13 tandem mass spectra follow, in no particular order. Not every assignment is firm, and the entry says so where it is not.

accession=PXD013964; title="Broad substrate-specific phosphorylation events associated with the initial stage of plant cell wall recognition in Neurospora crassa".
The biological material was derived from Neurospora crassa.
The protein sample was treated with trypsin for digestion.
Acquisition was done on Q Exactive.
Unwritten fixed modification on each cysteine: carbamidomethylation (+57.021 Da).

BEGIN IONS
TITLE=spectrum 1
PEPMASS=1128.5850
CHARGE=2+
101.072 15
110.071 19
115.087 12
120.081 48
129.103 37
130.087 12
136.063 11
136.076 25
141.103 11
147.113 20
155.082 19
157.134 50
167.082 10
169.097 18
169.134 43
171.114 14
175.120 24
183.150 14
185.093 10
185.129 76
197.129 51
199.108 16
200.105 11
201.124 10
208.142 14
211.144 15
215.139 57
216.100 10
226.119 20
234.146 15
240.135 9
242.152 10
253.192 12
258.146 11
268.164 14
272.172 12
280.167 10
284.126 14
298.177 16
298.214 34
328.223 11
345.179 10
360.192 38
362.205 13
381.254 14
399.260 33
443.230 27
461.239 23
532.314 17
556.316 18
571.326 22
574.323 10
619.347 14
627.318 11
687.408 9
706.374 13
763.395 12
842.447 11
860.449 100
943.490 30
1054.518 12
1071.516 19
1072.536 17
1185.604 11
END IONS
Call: ALITPVYTLLET[Phospho]PGSSGLQSK at M+1 95%
Modified residues: phosphorylation on T12 | Chemical formula: C98H164N23O35P
Fragment assignments: 101.072 is Q immonium, 129.103 is y1-H2O, 130.087 is y1-NH3, 136.076 is Y immonium, 147.113 is y1, 157.134 is a2, 185.129 is b2, 234.146 is y2, 240.135 is internal-SGL-H2O, 258.146 is internal-SGL, 280.167 is internal-TPV-H2O, 298.177 is internal-TPV, 298.214 is b3, 328.223 is internal-LIT, 345.179 is y3-NH3, 360.192 is internal-PVY, 362.205 is y3, 381.254 is b4-H2O, 399.260 is b4, 461.239 is internal-TPVY, 532.314 is y5, 574.323 is internal-PVYTL, 619.347 is y6, 687.408 is internal-PVYTLL, 706.374 is y7, 763.395 is y8, 842.447 is y9-H2O, 860.449 is y9, 943.490 is y10-H3PO4, 1072.536 is y11-H3PO4, 1185.604 is y12-H3PO4

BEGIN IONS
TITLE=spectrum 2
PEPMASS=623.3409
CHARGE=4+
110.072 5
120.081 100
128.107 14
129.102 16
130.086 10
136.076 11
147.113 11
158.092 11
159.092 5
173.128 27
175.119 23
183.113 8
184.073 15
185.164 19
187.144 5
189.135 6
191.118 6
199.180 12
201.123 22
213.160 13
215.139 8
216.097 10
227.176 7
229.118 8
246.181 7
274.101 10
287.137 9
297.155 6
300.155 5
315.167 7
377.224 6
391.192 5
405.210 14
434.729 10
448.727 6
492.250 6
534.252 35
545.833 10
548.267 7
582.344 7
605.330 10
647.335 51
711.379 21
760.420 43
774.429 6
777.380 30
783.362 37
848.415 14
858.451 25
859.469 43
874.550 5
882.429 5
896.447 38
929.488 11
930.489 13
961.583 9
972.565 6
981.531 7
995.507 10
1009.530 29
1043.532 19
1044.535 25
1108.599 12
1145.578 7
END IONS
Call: QKKPTLLVEALTGDFAGDLDMVK at M+1 90%
Modified residues: none | Chemical formula: C111H185N27O35S
Fragment assignments: 120.081 is b2-H2O++, 129.102 is y1-H2O, 130.086 is y1-NH3, 147.113 is y1, 246.181 is y2, 274.101 is internal-TGD, 300.155 is internal-VEA, 377.224 is y3, 492.250 is y4, 545.833 is b10-H2O++, 605.330 is y5, 777.380 is y7, 848.415 is y8, 995.507 is y19-H2O++, 1044.535 is y20-NH3++, 1108.599 is y21-NH3++

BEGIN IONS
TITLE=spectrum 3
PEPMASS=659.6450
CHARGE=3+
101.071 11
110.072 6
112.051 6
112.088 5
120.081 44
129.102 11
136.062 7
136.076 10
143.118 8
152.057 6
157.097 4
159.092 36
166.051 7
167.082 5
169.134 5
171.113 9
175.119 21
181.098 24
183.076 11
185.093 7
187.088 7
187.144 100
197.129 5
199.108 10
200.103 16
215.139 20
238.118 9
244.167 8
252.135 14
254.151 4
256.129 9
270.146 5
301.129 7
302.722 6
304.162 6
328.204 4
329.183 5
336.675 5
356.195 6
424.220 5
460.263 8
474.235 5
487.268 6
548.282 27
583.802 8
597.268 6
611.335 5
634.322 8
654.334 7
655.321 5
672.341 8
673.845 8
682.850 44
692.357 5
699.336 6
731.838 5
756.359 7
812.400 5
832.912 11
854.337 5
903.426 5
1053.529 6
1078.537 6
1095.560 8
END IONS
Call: TLGGWPTAPSVGT[Phospho]PDRER 65%; or TLGGWPTAPS[Phospho]VGTPDRER 35%
These differ only in where the modification sits.
Fragment assignments (best match): 112.088 is R-NH3 immonium, 129.102 is internal-VG-CO, 143.118 is internal-LG-CO, 157.097 is internal-VG, 159.092 is W immonium, 167.082 is internal-PS-H2O, 171.113 is internal-LG, 175.119 is y1, 181.098 is internal-PT-H2O, 185.093 is internal-PS, 187.144 is a2, 197.129 is b2-H2O, 199.108 is internal-PT, 215.139 is b2, 238.118 is internal-APS-H2O, 244.167 is a3, 252.135 is internal-PTA-H2O, 254.151 is b3-H2O, 256.129 is internal-APS, 270.146 is internal-PTA, 301.129 is internal-GGW, 304.162 is y2, 329.183 is b4, 336.675 is y5++, 460.263 is y3, 548.282 is y10-H3PO4++, 583.802 is y11-H3PO4++, 597.268 is y10++, 634.322 is y12-H3PO4++, 654.334 is y5-H2O, 655.321 is y5-NH3, 672.341 is y5, 682.850 is y13-H3PO4++, 731.838 is y13++, 812.400 is y7-H3PO4, 832.912 is y16-H3PO4++, 1095.560 is y10-H3PO4

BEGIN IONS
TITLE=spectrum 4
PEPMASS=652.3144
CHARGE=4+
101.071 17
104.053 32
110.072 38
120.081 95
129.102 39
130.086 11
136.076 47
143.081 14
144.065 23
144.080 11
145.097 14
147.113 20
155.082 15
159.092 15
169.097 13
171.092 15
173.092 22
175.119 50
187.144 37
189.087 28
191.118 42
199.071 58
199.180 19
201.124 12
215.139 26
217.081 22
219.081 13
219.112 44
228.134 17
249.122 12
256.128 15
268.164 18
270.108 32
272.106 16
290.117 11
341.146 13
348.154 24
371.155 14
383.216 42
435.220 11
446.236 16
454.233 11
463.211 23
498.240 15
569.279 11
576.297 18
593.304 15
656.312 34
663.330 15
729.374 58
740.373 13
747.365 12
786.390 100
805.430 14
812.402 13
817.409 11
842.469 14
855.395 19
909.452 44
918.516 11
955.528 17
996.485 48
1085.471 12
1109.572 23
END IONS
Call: DTATATLASMAPPMHISPGVSADAHR at M+1 90%
Modified residues: none | Chemical formula: C109H177N33O37S2
Fragment assignments: 104.053 is M immonium, 110.072 is H immonium, 175.119 is y1, 189.087 is a2, 199.071 is b2-H2O, 217.081 is b2, 270.108 is b3-H2O, 272.106 is internal-ASM-H2O, 290.117 is internal-ASM, 371.155 is b4-H2O, 383.216 is y3, 463.211 is internal-PPMH, 498.240 is y4, 569.279 is y5, 576.297 is internal-PPMHI, 656.312 is y6, 663.330 is internal-PPMHIS, 786.390 is y15++, 812.402 is y8, 909.452 is y9, 996.485 is y10, 1109.572 is y11

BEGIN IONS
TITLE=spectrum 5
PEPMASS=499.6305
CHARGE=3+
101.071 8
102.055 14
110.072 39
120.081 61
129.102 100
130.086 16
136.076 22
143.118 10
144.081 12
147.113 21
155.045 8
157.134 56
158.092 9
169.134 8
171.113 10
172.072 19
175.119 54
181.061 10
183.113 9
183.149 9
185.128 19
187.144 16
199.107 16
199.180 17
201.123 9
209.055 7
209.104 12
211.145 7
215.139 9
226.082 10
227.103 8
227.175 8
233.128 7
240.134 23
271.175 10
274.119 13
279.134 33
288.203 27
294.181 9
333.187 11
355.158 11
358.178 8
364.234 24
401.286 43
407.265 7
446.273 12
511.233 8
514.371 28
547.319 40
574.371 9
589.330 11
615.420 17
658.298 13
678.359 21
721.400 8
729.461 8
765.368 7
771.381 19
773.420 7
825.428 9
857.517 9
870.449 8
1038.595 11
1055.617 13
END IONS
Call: ALEKPTGANTLLLR 99%
Modified residues: none | Chemical formula: C66H117N19O20 | Mass error: -1.7 ppm
Fragment assignments: 102.055 is E immonium, 157.134 is a2, 158.092 is y1-NH3, 175.119 is y1, 185.128 is b2, 271.175 is y2-NH3, 288.203 is y2, 401.286 is y3, 514.371 is y4, 615.420 is y5, 729.461 is y6, 857.517 is y8, 1038.595 is y10-NH3, 1055.617 is y10

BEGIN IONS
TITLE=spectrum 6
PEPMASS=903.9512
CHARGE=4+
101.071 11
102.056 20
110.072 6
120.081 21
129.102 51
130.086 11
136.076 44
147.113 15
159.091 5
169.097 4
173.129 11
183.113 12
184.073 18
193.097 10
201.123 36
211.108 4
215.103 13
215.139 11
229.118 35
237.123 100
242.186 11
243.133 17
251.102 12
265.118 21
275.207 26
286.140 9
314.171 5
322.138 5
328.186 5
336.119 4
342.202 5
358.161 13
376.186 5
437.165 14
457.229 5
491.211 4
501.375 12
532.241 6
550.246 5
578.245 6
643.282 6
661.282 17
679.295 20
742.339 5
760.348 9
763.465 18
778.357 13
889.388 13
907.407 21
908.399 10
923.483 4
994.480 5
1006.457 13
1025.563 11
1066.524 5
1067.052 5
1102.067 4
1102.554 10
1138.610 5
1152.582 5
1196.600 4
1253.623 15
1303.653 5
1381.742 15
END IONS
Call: TYGDLEVEVVDSTADYVEMLKDIFDFDLIKK at M+2 99%
Modified residues: none | Chemical formula: C164H252N34O55S
Fragment assignments: 102.056 is E immonium, 120.081 is F immonium, 129.102 is y1-H2O, 130.086 is y1-NH3, 136.076 is Y immonium, 147.113 is y1, 201.123 is internal-DL-CO, 215.103 is internal-VD, 215.139 is internal-LE-CO, 229.118 is internal-DL, 237.123 is a2, 242.186 is internal-LK, 243.133 is internal-LE, 265.118 is b2, 275.207 is y2, 286.140 is internal-GDL, 314.171 is internal-VVD, 322.138 is b3, 328.186 is internal-VEV, 336.119 is internal-YGD, 342.202 is internal-LEV, 358.161 is internal-DLE, 376.186 is internal-DIF, 437.165 is b4, 457.229 is internal-DLEV, 491.211 is internal-DIFD, 501.375 is y4, 532.241 is b5-H2O, 550.246 is b5, 661.282 is b6-H2O, 679.295 is b6, 760.348 is b7-H2O, 763.465 is y6, 778.357 is b7, 889.388 is b8-H2O, 907.407 is b8, 1006.457 is b9, 1025.563 is y8, 1102.067 is y18++, 1152.582 is y19++, 1253.623 is y21++

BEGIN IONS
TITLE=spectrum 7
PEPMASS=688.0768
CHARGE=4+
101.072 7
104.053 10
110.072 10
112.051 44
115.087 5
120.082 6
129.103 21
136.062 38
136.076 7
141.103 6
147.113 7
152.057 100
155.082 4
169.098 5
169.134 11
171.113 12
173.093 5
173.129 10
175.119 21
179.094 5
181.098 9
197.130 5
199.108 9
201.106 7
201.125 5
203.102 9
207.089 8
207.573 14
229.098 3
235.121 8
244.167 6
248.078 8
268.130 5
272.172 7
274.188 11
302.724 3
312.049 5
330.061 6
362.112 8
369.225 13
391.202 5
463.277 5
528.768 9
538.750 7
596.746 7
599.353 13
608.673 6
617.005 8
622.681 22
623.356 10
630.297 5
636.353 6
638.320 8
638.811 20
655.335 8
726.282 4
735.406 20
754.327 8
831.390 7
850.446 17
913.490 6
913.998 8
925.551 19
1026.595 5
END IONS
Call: MPPSQSGS[Phospho]PGSSVPTSSATPTKPVEVR at M+1 45%; or MPPS[Phospho]QSGSPGSSVPTSSATPTKPVEVR at M+1 15%; or MPPSQS[Phospho]GSPGSSVPTSSATPTKPVEVR at M+1 10%; or MPPSQSGSPGSS[Phospho]VPTSSATPTKPVEVR at M+1 10%; or other 20%
These differ only in where the modification sits.
Fragment assignments (best match): 101.072 is Q immonium, 104.053 is M immonium, 175.119 is y1, 201.106 is a2, 229.098 is b2, 274.188 is y2, 463.277 is y8++, 599.353 is y5, 636.353 is y12++, 735.406 is y14++, 754.327 is b8-H3PO4, 925.551 is y8, 1026.595 is y9

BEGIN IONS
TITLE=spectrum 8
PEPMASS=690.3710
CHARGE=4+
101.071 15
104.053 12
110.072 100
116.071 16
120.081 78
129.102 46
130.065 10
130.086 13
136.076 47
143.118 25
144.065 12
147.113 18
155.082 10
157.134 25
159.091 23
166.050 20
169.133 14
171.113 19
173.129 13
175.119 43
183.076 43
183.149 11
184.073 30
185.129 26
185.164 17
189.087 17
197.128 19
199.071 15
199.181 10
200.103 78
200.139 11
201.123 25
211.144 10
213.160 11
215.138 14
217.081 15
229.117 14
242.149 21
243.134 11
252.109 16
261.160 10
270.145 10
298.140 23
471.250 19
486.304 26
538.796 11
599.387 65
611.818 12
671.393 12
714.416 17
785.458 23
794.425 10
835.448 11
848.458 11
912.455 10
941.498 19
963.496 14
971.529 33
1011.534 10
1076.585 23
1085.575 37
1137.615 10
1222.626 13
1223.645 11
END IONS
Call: AQLQGRPGPAALDIFHNWADLPITR at M+1 85%; or other 15%
Modified residues: none | Chemical formula: C125H193N37O34
Fragment assignments: 101.071 is Q immonium, 110.072 is H immonium, 120.081 is F immonium, 155.082 is internal-PG, 157.134 is internal-AL-CO, 159.091 is W immonium, 175.119 is y1, 183.076 is b2-NH3, 183.149 is internal-LP-CO, 185.129 is internal-AL, 197.128 is internal-IT-H2O, 200.103 is b2, 201.123 is internal-LD-CO, 211.144 is internal-LP, 215.138 is internal-IT, 229.117 is internal-LD, 242.149 is internal-QL, 252.109 is internal-HN, 261.160 is internal-IF, 486.304 is y4, 599.387 is y5, 611.818 is y10++, 714.416 is y6, 785.458 is y7, 971.529 is y8, 1085.575 is y9, 1222.626 is y10

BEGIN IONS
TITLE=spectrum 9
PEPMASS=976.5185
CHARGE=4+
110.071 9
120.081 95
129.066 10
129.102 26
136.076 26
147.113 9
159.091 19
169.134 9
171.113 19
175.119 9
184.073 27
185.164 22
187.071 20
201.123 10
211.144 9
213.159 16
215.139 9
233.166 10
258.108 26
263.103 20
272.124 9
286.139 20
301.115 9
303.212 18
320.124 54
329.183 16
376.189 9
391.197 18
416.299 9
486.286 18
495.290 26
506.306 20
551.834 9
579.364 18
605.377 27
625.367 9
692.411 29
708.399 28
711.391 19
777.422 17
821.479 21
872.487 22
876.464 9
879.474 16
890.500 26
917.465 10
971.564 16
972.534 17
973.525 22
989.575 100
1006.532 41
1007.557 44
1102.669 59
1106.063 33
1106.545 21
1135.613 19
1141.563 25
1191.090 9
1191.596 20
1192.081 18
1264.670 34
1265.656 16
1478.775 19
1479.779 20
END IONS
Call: LVGVHVSPTVIFDGVVAGEVSSSWTLEQWLEYLRK at M+2 98%
Modified residues: none | Chemical formula: C181H278N44O52
Fragment assignments: 110.071 is H immonium, 120.081 is F immonium, 129.066 is internal-AG, 129.102 is y1-H2O, 136.076 is Y immonium, 147.113 is y1, 159.091 is W immonium, 171.113 is internal-VA, 185.164 is a2, 187.071 is internal-GE, 201.123 is internal-TV, 213.159 is b2, 215.139 is internal-TL, 258.108 is internal-EQ, 263.103 is internal-FD, 272.124 is internal-DGV, 286.139 is internal-SPT, 303.212 is y2, 320.124 is internal-FDG, 416.299 is y3, 486.286 is b10-H2O++, 495.290 is b10++, 506.306 is b5, 551.834 is b11++, 579.364 is y4, 605.377 is b6, 625.367 is b12++, 692.411 is b7, 708.399 is y5, 711.391 is b14++, 821.479 is y6, 872.487 is b9-H2O, 876.464 is y13++, 890.500 is b9, 971.564 is b10-H2O, 989.575 is b10, 1007.557 is y7, 1102.669 is b11, 1106.063 is y18++, 1135.613 is y8, 1141.563 is y19++, 1191.090 is y20++, 1191.596 is y20++ M+1, 1264.670 is y9, 1478.775 is y11, 1479.779 is y11 M+1

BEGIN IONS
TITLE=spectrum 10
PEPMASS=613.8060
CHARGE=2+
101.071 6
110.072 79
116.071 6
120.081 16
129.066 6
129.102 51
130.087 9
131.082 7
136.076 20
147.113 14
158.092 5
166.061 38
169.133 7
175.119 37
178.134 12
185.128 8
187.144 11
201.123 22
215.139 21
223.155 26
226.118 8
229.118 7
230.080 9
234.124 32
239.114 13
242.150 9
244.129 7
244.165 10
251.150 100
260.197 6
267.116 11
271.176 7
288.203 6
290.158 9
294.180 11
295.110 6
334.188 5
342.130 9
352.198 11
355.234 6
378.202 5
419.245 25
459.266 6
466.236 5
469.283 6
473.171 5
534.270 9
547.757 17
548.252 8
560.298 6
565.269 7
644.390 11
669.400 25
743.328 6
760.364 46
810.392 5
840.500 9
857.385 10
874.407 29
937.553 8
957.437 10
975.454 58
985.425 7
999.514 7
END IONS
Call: LHTNPEDMIR at M+1 99%
Modified residues: none | Chemical formula: C51H84N16O17S
Fragment assignments: 110.072 is H immonium, 158.092 is y1-NH3, 175.119 is y1, 223.155 is a2, 239.114 is internal-HT, 251.150 is b2, 271.176 is y2-NH3, 288.203 is y2, 334.188 is b3-H2O, 342.130 is internal-PED, 352.198 is b3, 419.245 is y3, 466.236 is b4, 473.171 is internal-PEDM, 534.270 is y4, 547.757 is y9-H2O++, 548.252 is y9-NH3++, 760.364 is y6, 857.385 is y7-NH3, 874.407 is y7, 957.437 is y8-H2O, 975.454 is y8

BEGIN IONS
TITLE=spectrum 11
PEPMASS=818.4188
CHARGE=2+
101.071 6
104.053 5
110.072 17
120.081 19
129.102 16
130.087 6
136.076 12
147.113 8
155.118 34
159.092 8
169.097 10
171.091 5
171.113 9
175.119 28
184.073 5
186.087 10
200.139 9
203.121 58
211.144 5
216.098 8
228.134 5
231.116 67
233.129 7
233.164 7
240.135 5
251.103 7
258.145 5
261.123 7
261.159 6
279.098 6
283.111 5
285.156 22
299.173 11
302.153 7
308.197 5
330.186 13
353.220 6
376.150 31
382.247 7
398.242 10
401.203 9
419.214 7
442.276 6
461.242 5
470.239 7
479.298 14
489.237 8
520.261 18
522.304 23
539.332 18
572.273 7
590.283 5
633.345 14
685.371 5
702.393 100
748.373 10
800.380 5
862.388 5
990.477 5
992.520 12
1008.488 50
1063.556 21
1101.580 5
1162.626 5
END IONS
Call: VMVANLPYDLTE[Methyl]EK 85%; or VMVANLPYDLTEE[Methyl]K 5%
These differ only in where the modification sits.
Modified residues: methylation on E12 | Chemical formula: C73H118N16O24S | Mass error: +0.3 ppm
Fragment assignments (best match): 104.053 is M immonium, 129.102 is y1-H2O, 130.087 is y1-NH3, 136.076 is Y immonium, 147.113 is y1, 203.121 is a2, 231.116 is b2, 258.145 is y2-H2O, 285.156 is internal-VAN, 299.173 is internal-ANL, 302.153 is internal-MVA, 330.186 is b3, 376.150 is internal-PYD, 398.242 is internal-VANL, 401.203 is y3-H2O, 419.214 is y3, 489.237 is internal-LPYD, 520.261 is y4, 590.283 is internal-PYDLT, 633.345 is y5, 748.373 is y6, 990.477 is y8-H2O, 1008.488 is y8

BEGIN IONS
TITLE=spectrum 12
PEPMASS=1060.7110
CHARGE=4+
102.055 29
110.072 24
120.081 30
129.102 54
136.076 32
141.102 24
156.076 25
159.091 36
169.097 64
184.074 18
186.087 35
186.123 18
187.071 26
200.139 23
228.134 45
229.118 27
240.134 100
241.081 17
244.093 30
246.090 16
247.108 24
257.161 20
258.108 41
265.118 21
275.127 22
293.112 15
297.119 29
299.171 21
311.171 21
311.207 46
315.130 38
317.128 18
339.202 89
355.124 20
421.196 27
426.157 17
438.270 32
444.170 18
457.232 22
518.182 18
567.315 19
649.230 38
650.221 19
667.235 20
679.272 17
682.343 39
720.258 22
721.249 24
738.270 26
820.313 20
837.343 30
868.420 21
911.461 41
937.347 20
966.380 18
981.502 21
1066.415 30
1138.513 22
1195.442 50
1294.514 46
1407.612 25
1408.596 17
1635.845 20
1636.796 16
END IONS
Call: EYENMAVEVEGQEGADAAAPAAVVEDWLVEEEEEEGAHH at M+1 85%; or EYENMAVEVEGQ[Deamidated]EGADAAAPAAVVEDWLVEEEEEEGAHH 5%
Either deamidation, or the instrument picked a heavier isotope.
Modified residues: none | Chemical formula: C180H264N46O71S
Fragment assignments (best match): 102.055 is a1, 110.072 is H immonium, 136.076 is Y immonium, 156.076 is y1, 159.091 is W immonium, 240.134 is internal-AAP, 244.093 is internal-GAD, 258.108 is internal-EGA, 265.118 is a2, 293.112 is b2, 297.119 is internal-EGQ-H2O, 311.171 is internal-AAAP, 315.130 is internal-EGQ, 317.128 is internal-NMA, 339.202 is internal-PAAV, 421.196 is y4, 438.270 is internal-PAAVV, 444.170 is internal-EGQE, 518.182 is b4-H2O, 567.315 is internal-PAAVVE, 649.230 is b5-H2O, 650.221 is b5-NH3, 667.235 is b5, 679.272 is y6, 720.258 is b6-H2O, 721.249 is b6-NH3, 738.270 is b6, 820.313 is b7-NH3, 837.343 is b7, 937.347 is y8, 966.380 is b8, 1066.415 is y9, 1195.442 is y10, 1294.514 is y11, 1407.612 is y12

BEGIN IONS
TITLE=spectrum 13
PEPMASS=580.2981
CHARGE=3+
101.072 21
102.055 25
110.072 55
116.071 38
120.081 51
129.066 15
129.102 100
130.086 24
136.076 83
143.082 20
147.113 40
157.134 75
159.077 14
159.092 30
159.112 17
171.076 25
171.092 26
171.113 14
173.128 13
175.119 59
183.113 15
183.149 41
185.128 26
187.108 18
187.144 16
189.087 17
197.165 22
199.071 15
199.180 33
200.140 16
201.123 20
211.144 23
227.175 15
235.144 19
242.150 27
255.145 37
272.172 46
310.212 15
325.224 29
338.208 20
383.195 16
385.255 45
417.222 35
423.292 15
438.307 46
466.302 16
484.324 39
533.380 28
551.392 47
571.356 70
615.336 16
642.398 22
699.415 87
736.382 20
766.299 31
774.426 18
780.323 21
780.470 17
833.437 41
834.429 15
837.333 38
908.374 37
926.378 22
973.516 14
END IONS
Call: ESEVSHDAALGASVIPR at M+1 99%
Modified residues: none | Chemical formula: C73H120N22O27
Fragment assignments: 102.055 is a1, 110.072 is H immonium, 175.119 is y1, 189.087 is a2, 199.071 is b2-H2O, 242.150 is internal-ALG, 255.145 is y2-NH3, 272.172 is y2, 310.212 is internal-VIP, 385.255 is y3, 484.324 is y4, 571.356 is y5, 642.398 is y6, 699.415 is y7, 766.299 is b7-H2O, 837.333 is b8-H2O, 908.374 is b9-H2O, 926.378 is b9